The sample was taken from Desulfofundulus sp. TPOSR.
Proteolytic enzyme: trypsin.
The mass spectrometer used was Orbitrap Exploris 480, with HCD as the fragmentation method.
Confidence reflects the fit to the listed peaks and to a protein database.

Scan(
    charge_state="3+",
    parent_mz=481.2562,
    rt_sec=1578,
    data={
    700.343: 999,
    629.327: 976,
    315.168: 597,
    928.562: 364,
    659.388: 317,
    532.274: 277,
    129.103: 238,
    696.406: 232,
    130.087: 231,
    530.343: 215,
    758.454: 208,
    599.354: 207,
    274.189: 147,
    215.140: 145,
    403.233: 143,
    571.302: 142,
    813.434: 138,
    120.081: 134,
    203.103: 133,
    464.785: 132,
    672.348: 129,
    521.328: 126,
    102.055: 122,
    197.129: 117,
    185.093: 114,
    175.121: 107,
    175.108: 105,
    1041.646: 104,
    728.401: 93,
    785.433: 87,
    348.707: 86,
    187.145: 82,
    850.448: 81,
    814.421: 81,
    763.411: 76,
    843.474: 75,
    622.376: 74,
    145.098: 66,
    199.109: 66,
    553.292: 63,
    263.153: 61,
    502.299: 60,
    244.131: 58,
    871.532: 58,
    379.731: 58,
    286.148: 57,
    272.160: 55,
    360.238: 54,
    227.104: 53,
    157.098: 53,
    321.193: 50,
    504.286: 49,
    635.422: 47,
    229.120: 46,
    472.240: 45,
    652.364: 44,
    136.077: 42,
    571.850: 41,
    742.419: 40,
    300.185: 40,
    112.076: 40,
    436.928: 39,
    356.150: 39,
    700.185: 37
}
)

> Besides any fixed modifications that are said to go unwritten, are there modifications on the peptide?
Modifications to report: none.

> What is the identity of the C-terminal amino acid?
R (arginine).

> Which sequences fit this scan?
  ERWVEIPEEVR, 0.99

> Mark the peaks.
a1: 102.055
y1: 175.121
PE-CO internal: 199.109
PE internal: 227.104
VE internal: 229.120
y2: 274.189
b2: 286.148
y5^2: 315.168
PEE internal: 356.150
y3: 403.233
b3: 472.240
y4: 532.274
b4-H2O: 553.292
b4: 571.302
y5: 629.327
a5: 672.348
b5: 700.343
y6: 742.419
a6: 785.433
b6: 813.434

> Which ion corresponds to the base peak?
That's b5 at m/z 700.343, in other words the first 5 residues (ERWVE), charge 1+.

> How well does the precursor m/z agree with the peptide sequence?
The calculated value is m/z 481.2527, and the resulting error is +7.4 ppm.